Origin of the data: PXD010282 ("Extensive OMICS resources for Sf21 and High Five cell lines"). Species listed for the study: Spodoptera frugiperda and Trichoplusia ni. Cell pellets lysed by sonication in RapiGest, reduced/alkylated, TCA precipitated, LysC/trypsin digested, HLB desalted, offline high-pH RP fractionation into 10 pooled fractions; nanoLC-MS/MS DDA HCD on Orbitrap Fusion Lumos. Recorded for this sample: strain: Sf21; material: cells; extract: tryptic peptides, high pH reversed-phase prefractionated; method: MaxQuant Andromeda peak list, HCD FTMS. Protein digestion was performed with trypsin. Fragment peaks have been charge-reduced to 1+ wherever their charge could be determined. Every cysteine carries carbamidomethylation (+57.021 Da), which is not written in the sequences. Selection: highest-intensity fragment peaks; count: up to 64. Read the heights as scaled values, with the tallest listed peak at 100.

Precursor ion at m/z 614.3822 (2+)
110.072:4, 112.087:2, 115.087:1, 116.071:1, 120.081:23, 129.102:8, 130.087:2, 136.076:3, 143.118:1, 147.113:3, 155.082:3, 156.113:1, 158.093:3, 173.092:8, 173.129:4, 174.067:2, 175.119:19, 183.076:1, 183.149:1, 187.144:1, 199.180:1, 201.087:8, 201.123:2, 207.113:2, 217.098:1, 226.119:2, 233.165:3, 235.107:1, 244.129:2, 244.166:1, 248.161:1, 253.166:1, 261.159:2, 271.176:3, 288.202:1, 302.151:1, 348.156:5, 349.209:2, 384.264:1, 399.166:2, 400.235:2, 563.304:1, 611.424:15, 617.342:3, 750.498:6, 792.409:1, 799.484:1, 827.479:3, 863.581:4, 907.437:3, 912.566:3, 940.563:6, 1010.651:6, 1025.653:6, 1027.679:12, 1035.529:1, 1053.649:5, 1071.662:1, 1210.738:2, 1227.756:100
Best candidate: AEFLRPILLR (prob. 0.99)
Mods: none
Calculated mass: 1226.7499 Da
Share of listed intensity explained: 79%
Bonds covered: 7 of 9
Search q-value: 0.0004
Precursor neutral mass: 1226.750 Da
Residues whose order the peaks leave open: A1-E2, P6-I7
What each peak is: y1 = 175.119 | y2 = 288.202 | y5 = 611.424 | y6 2+ = 384.264 | y8 = 1027.679 | b2 = 201.087 | b3 = 348.156 | b5 = 617.342 | b7 = 827.479 | b8 = 940.563 | b9 = 1053.649 | y1-NH3 = 158.093 | y2-NH3 = 271.176 | y6-NH3 = 750.498 | y7-NH3 = 863.581 | y8-NH3 = 1010.651 | b2-H2O = 183.076 | a2 = 173.092 | a7 = 799.484 | a8 = 912.566 | a9 = 1025.653 | precursor = 1227.756 | int FL-CO = 233.165 | int FL = 261.159 | imm(R-NH3) = 112.087 | imm(F) = 120.081